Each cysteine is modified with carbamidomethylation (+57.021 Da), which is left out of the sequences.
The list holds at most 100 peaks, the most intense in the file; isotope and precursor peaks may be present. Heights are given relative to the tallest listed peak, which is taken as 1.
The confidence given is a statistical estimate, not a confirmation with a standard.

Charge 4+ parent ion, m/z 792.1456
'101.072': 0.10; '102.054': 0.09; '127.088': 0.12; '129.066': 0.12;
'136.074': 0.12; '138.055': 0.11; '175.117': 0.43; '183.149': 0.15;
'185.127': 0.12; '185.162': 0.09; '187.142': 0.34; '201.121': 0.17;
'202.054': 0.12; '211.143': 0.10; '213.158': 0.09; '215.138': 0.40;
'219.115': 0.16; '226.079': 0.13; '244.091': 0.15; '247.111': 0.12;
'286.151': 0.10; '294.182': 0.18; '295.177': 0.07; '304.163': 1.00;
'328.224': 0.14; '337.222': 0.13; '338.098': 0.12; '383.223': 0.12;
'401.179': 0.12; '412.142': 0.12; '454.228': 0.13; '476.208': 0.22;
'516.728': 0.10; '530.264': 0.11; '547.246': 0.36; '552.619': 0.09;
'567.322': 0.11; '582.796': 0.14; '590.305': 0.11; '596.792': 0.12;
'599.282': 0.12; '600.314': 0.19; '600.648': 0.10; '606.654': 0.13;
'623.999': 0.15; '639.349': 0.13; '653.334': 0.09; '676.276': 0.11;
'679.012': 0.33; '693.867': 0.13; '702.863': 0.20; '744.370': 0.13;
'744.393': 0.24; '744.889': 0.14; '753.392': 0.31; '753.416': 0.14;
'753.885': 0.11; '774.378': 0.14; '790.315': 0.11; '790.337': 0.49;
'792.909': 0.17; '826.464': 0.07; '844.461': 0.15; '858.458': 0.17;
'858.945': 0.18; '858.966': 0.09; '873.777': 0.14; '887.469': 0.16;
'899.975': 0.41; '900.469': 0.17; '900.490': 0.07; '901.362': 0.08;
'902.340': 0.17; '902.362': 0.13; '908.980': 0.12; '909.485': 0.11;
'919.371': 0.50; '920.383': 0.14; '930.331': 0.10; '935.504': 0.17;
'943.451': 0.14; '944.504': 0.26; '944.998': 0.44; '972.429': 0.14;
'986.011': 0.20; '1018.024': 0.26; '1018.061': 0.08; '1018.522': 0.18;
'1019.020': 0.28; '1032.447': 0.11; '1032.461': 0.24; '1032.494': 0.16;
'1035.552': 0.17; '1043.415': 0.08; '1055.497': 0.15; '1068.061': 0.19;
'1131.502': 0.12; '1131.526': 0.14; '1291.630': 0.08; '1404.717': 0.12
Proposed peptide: TILQM(ox)SLDHHIVTPLTAM(ox)VIENEAGDER
Confidence in the match: 0.98
Formula: C134H221N37O47S2 | Calculated mass: 3164.5482 Da | Precursor mass error: +1.6 ppm | Bonds covered: 19 of 27
Ion assignments:
ion	m/z
imm(Q)	101.072
imm(E)	102.054
int AG	129.066
y_1+	175.117
int PL-CO	183.149
a_2+	187.142
int SL	201.121
int PL	211.143
int IV	213.158
b_2+	215.138
int M(ox)V-CO	219.115
int EN	244.091
int M(ox)V	247.111
y_2-H2O+	286.151
y_2+	304.163
b_3+	328.224
y_3-H2O+	401.179
y_4+	476.208
y_9++	516.728
int PLTAM(ox)	530.264
y_5+	547.246
b_10++	596.792
b_11++	653.334
y_6+	676.276
b_18+++	679.012
b_12-H2O++	693.867
b_12++	702.863
b_13-H2O++	744.393
b_13-H2O++ isotope	744.889
b_13++	753.392
y_7+	790.337
b_15++	858.458
b_15++ isotope	858.966
b_23+++	873.777
b_16-H2O++	899.975
b_16-H2O++ isotope	900.469
y_8-H2O+	901.362
y_8-NH3+	902.340
b_16++	908.980
b_16++ isotope	909.485
y_8+	919.371
b_17-H2O++	935.504
b_17++	944.504
b_17++ isotope	944.998
b_18++	1018.024
b_18++ isotope	1018.522
b_18++ 2nd isotope	1019.020
y_9+	1032.461
b_9+	1055.497
y_10+	1131.526
b_12+	1404.717

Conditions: Proteolytic enzyme: trypsin. Precursors were fragmented using HCD.